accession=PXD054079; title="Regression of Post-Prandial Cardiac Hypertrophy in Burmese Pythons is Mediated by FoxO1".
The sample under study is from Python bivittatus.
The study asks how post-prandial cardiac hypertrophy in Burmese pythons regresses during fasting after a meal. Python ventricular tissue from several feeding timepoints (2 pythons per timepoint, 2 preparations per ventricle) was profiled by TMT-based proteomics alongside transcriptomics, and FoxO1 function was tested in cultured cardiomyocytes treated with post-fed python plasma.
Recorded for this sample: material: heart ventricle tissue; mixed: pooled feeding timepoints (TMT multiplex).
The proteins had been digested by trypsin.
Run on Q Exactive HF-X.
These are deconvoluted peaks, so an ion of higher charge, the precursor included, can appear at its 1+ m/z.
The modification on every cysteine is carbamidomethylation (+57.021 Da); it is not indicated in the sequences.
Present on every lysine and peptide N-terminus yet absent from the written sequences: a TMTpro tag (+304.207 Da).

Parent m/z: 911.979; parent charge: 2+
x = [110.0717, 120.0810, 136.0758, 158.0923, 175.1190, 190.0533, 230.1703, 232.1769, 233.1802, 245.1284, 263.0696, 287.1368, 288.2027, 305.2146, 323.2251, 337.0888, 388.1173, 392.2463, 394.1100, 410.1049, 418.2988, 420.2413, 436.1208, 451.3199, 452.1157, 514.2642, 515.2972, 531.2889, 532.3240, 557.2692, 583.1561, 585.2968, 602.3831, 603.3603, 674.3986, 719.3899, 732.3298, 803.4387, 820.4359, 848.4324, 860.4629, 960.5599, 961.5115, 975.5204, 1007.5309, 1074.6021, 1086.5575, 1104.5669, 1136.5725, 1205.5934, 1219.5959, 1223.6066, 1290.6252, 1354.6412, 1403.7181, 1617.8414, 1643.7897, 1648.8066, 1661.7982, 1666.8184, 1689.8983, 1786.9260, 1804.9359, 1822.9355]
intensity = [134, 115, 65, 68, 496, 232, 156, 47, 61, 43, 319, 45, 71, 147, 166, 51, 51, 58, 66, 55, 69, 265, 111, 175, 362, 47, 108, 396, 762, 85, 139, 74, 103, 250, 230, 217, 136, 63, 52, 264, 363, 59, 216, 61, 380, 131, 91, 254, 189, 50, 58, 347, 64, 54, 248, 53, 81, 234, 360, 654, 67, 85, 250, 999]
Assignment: DLADELLW(+31.99)VQER
Confidence: 90%
Mods: dioxidation on W8
Calculated mass: 1821.9433 Da
Cleavages seen: 9 of 11
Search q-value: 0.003
Peak labels: {"y1-NH3": 158.0923, "y1": 175.1190, "y2-NH3": 287.1368, "intact tag": 305.2146, "a1": 392.2463, "b1": 420.2413, "y4-NH3": 514.2642, "y4": 531.2889, "b4": 719.3899, "y5-NH3": 732.3298, "a5": 820.4359, "b5": 848.4324, "b6": 961.5115, "y7": 975.5204, "b7": 1074.6021, "y8-H2O": 1086.5575, "y8": 1104.5669, "y9": 1219.5959, "y10": 1290.6252, "y11": 1403.7181}